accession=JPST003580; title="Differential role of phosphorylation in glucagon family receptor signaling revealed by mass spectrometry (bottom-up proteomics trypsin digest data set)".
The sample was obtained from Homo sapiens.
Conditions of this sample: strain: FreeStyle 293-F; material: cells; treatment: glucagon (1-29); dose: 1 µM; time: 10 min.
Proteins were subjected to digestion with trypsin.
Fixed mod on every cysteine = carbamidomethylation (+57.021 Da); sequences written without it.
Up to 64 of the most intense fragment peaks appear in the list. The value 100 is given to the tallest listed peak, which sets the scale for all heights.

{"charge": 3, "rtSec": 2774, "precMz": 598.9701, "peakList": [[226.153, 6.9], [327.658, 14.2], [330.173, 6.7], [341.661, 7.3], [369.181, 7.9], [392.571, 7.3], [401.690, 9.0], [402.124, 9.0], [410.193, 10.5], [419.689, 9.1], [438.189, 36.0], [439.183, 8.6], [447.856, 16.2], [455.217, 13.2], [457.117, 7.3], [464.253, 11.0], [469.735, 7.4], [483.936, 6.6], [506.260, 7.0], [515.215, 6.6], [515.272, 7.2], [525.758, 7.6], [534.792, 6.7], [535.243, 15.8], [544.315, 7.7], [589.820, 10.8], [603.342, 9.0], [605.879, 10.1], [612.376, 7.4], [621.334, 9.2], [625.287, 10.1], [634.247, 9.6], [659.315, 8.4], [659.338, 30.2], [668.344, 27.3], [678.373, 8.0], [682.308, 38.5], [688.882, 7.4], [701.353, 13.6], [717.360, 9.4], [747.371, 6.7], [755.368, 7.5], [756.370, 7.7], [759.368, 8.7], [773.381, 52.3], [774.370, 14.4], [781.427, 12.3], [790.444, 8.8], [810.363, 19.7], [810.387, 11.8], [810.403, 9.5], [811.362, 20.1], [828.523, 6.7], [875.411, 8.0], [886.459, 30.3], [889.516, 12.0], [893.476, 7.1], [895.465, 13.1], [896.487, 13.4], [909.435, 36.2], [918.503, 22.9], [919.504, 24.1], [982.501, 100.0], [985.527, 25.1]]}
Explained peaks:
y6	810.363
y7	909.435
b9	886.459
b10	985.527
b14-NH3++	759.368
y6 isotope	811.362
Likeliest peptide: LSENSVAKGVFLECLE
Est. probability: 0.60